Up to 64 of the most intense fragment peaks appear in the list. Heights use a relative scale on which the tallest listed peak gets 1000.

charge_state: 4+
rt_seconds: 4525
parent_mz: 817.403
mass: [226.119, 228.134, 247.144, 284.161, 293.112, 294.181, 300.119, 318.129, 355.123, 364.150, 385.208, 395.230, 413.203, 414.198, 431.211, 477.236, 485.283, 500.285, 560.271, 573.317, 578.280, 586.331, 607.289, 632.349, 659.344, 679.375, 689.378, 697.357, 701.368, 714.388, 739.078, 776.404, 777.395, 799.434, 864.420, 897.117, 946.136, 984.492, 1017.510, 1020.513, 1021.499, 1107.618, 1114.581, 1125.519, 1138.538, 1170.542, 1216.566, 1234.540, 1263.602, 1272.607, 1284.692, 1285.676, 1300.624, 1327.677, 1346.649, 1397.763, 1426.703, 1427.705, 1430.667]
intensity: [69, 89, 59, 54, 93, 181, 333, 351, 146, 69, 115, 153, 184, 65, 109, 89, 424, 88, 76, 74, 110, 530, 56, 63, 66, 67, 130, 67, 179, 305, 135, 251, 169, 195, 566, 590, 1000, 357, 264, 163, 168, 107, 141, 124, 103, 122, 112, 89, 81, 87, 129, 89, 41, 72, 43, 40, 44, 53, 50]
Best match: TDTLFVLPSRDDATPVRDEPMDAESITFK (strong)
PTMs: none | Bonds covered: 7 of 28 | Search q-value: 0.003 | Stretches of unproven order: T1-D2, V6-E19, P20-I26, F28-K29
Annotated peaks: y2 294.181 | b3-H2O 300.119 | b3 318.129 | y3 395.230 | b4-H2O 413.203 | b4 431.211 | int DTLF 477.236 | b5-H2O 560.271 | b5 578.280 | b6-H2O 659.344 | y24+++ 897.117 | y25+++ 946.136 | y27+++ 1017.510 | y10 1138.538 | b21-NH3++ 1170.542 | b23-NH3++ 1263.602 | b26-H2O++ 1427.705

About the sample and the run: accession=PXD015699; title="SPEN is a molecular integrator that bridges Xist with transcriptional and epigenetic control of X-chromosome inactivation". Sample species: Mus musculus. Conditions of this sample: material: nuclear extract; extract: GFP-trap immunoprecipitate. Digestion was done with trypsin. MS/MS on Q Exactive HF-X, fragmentation by HCD.